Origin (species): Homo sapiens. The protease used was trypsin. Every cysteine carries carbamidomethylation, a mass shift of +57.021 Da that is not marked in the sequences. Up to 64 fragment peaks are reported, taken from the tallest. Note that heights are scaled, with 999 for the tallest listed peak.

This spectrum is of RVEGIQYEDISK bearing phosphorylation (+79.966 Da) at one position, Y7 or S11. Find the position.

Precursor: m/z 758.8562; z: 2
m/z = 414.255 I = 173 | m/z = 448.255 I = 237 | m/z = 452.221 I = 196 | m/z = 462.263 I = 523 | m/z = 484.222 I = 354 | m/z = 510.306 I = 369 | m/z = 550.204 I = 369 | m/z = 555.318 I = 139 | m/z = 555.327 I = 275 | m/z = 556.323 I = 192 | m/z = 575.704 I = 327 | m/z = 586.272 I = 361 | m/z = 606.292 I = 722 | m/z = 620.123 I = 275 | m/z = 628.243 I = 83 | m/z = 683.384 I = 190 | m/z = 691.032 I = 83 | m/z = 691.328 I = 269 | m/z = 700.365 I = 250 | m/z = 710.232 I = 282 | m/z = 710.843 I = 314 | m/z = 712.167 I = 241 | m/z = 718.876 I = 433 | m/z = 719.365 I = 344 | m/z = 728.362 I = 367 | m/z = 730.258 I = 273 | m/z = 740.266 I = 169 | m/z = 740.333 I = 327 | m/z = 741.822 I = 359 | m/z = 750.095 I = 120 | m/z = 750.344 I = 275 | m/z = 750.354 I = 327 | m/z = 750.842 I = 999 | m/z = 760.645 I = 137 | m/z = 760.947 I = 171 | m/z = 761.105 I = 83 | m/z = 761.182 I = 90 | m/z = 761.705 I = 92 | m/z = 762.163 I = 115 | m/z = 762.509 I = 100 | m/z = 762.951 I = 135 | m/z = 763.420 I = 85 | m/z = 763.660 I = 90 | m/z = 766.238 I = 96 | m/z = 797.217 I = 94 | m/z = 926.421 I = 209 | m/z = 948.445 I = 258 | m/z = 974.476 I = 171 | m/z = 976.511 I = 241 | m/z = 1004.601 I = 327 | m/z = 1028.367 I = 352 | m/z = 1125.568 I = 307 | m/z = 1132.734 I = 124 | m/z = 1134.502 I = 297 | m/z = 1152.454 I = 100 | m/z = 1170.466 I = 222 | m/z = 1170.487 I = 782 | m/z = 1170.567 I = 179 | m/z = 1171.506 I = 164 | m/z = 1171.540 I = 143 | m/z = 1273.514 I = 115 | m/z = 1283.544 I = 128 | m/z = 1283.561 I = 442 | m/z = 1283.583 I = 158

Site = Y7; peptide = RVEGIQY(+79.97)EDISK. There is a fit between y4 at 462.263, b9 at 1170.487 and b10 at 1283.561 and Y7, and none between y4 at 462.263, b9 at 1170.487 and b10 at 1283.561 and S11.

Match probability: 0.99
Ions assigned: 1170.487 -> b9; 462.263 -> y4; 1283.561 -> b10; 555.327 -> b5; 750.344 -> precursor-NH3^2; 926.421 -> b7; 683.384 -> b6; 1152.454 -> b9-H2O